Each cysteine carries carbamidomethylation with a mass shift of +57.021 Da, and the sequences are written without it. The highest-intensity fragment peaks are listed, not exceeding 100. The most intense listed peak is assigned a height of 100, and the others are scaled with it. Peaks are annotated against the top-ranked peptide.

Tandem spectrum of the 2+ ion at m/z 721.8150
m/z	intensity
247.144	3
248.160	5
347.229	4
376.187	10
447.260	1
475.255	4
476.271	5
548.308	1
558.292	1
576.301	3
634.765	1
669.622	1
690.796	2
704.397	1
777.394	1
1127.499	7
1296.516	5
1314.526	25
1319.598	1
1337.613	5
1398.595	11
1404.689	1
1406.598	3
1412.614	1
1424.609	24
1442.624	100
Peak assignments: 1127.50 is y11; 1296.52 is b12; 558.29 is y6-NH3; 1442.62 is parent
Best candidate: WETGEVQAQSAAK, carrying a calcium ion in place of two protons (+37.947 Da) at an undetermined site, probability 40%; or anything else, probability 60%
Measured neutral mass: 1441.615 Da

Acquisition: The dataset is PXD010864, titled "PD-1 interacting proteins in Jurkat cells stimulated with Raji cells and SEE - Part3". The origin of the sample is Homo sapiens. Affinity purification-mass spectrometry of Twin-Strep-tagged PD-1 expressed in Jurkat T cells to define the PD-1 interactome after contact with Raji B cells, with or without PD-L1 and the superantigen SEE. Cells were lysed before or 2 and 5 min after contact, with untagged PD-1 Jurkat cells as specificity controls, in three biological replicates. The runs here are peak lists from data-dependent runs used for spectral library building. Sample details: strain: Jurkat T cells with Raji B cells; material: cell lysate; extract: Strep-Tactin affinity purification of PD-1 complexes. Enzymatic digestion was performed using trypsin. The instrument in this experiment was Orbitrap Fusion Lumos. Fragment m/z values are singly charged equivalents where a charge could be assigned, and as recorded otherwise.